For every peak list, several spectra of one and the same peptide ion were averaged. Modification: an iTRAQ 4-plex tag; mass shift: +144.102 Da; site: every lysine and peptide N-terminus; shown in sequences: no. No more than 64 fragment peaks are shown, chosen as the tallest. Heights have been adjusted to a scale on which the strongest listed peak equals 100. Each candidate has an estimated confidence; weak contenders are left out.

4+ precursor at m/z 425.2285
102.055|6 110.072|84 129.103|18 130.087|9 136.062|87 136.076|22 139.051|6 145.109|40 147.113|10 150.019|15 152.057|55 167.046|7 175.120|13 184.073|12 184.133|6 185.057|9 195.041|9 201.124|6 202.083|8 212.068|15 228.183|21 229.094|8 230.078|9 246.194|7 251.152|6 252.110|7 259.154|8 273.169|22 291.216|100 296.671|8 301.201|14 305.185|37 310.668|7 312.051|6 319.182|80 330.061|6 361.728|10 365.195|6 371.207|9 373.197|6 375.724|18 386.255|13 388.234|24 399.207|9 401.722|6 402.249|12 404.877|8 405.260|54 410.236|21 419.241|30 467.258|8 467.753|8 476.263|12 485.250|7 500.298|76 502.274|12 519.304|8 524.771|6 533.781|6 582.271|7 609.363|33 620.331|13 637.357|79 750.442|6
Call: QINHISNNNNNK
Confidence: 0.99
PTMs: only the fixed ones
Formula: C64[13C]6H116N24[15N]2O23
Calculated monoisotopic mass: 1696.8849 Da
Fragment annotation: 291.216 y1, 110.072 immonium H, 319.182 b4(2+), 637.357 b4, 500.298 b3, 405.260 y2, 145.109 whole tag, 609.363 a4, 419.241 b6(2+), 388.234 y2-NH3, 273.169 b1, 410.236 b6-H2O(2+), 375.724 b5(2+), 620.331 b4-NH3, 386.255 b2, 502.274 y3-NH3, 476.263 b7(2+), 184.073 SN-H2O internal, 202.083 SN internal, 467.753 b7-NH3(2+), 229.094 NN internal, 519.304 y3, 467.258 b7-H2O(2+), 252.110 NH internal, 310.668 b4-NH3(2+), 201.124 IS internal, 524.771 b8-NH3(2+), 365.195 INH internal, 750.442 b5, 251.152 HI internal

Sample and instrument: The material is from Plasmodium falciparum. Fragment ions were generated by HCD.